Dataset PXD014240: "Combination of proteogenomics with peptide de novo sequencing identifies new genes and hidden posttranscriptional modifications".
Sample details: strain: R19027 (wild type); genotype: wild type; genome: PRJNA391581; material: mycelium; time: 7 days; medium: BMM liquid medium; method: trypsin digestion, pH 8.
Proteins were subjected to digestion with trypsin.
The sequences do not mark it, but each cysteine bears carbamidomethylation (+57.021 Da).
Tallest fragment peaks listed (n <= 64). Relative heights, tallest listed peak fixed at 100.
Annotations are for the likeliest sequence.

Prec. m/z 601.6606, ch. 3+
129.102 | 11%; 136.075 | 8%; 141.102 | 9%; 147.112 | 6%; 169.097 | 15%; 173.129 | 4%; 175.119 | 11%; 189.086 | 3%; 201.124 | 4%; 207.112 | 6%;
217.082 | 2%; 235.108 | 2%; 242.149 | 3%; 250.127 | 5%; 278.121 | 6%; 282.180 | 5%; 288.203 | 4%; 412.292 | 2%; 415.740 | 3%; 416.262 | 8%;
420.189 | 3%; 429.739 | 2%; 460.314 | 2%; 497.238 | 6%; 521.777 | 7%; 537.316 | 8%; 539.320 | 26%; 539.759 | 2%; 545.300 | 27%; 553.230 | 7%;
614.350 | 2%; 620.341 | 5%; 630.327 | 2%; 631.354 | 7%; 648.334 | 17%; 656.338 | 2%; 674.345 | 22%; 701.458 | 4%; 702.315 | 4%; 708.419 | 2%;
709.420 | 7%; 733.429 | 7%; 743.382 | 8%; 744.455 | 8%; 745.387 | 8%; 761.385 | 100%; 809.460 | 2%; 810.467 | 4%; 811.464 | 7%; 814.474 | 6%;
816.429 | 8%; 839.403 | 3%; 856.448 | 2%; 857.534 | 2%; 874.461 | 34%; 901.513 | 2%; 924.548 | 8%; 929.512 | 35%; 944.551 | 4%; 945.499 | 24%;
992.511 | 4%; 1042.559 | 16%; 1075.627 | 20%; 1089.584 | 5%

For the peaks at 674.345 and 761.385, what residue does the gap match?
For a gap of 87.040, the match is serine (S), with residue mass 87.032.

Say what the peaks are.
y(1): 175.119
y(2): 288.203
y(3): 416.262
y(4): 545.300
y(5): 674.345
y(6): 761.385
y(7): 874.461
y(8): 945.499
y(9): 1042.559
y(9)++: 521.777
b(2): 235.108
b(6): 648.334
b(8)++: 429.739
b(9): 929.512
y(5)-H2O: 656.338
y(7)-H2O: 856.448
b(6)-H2O: 630.327
a(2): 207.112
a(6): 620.341
a(9): 901.513
int(PA-CO): 141.102
int(PA): 169.097
int(LS-CO): 173.129
int(SE-CO): 189.086
int(LS): 201.124
int(SE): 217.082
int(QL): 242.149
int(IPA): 282.180
int(KGLI): 412.292

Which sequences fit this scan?
FSDKGLIPALSEEQLR
Confidence: 0.99
Close rivals: -